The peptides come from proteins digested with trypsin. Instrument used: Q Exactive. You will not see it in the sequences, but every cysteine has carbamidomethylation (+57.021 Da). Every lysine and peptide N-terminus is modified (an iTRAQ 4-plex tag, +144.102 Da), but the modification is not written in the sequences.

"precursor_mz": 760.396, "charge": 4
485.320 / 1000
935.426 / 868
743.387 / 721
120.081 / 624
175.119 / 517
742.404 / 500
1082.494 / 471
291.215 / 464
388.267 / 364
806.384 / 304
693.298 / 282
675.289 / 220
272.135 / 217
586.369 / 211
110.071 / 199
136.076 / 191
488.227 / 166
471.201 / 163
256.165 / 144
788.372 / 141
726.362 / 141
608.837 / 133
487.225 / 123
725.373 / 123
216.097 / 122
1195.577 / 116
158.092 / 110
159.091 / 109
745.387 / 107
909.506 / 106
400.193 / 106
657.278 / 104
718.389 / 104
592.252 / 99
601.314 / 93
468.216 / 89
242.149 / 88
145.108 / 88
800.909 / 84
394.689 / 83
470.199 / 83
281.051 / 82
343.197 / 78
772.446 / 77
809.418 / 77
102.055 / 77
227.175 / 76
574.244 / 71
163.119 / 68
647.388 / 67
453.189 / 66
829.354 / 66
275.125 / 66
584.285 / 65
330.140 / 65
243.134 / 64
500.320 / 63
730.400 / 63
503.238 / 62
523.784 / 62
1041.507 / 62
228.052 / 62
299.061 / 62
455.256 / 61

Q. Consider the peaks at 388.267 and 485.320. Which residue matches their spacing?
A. The gap amounts to 97.053; the matching residue is proline (P) at residue mass 97.053.

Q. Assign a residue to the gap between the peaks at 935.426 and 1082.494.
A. Gap of 147.068 observed, consistent with residue mass 147.068 for phenylalanine (F).

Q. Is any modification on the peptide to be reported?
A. No modifications to list.

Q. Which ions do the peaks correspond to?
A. [(291.215, "y1"), (388.267, "y2"), (485.320, "y3"), (586.369, "y4"), (772.446, "y5"), (909.506, "y6"), (455.256, "y6++"), (523.784, "y7++"), (608.837, "y9++"), (745.387, "y12++"), (809.418, "y13++"), (592.252, "b4"), (693.298, "b5"), (806.384, "b6"), (935.426, "b7"), (1082.494, "b8"), (1195.577, "b9"), (800.909, "y13-NH3++"), (574.244, "b4-H2O"), (675.289, "b5-H2O"), (788.372, "b6-H2O"), (227.175, "internal-LL"), (242.149, "internal-LQ"), (243.134, "internal-IE"), (275.125, "internal-HH"), (102.055, "immonium E"), (110.071, "immonium H"), (120.081, "immonium F"), (159.091, "immonium W"), (145.108, "tag ion")]

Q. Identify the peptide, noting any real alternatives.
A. MDNSTIEFLLLQASDGIHHWTPPK [confident, 99%]

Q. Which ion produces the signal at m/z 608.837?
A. The ion observed at m/z 608.837 is y9++. It represents the last 9 residues (GIHHWTPPK), charge 2+.

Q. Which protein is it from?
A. Bis(5'-nucleosyl)-tetraphosphatase [asymmetrical] (Nudt2, P56380), residues 19 to 42.